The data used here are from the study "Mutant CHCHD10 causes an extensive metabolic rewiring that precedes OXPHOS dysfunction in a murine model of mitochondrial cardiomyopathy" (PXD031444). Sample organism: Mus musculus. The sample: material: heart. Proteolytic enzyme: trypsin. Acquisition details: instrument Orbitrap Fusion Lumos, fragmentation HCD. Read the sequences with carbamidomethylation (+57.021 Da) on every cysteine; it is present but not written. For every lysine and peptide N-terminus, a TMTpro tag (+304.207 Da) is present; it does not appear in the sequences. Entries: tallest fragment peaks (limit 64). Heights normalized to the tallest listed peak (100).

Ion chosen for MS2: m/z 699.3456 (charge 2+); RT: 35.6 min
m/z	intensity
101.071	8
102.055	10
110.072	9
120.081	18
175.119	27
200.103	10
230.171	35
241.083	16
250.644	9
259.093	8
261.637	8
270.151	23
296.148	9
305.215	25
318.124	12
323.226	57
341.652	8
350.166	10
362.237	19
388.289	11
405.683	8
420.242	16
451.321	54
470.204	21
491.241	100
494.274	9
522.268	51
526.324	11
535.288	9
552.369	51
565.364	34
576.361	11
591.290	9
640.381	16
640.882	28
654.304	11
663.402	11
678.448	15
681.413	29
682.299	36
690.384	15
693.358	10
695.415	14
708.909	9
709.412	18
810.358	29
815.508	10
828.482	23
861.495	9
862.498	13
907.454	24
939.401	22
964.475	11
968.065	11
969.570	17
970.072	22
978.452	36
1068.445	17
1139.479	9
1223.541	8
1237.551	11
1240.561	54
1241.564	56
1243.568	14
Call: DICVDGVCR - 99%
Formula: C50[13C]7H97N15[15N]2O19S2
Theoretical neutral mass: 1396.6764 Da
Mass error: +0.2 ppm
Backbone bonds with an ion: 5 of 8
Organism: Mus musculus
Order not fixed by the main ion series: I2-C3, V4-D5, V7-C8
Labelled peaks: 175.12 is y1; 491.24 is y4; 978.45 is y8; 420.24 is b1; 693.36 is b3; 907.45 is b5; 964.48 is b6; 318.12 is y2-NH3; 305.22 is whole tag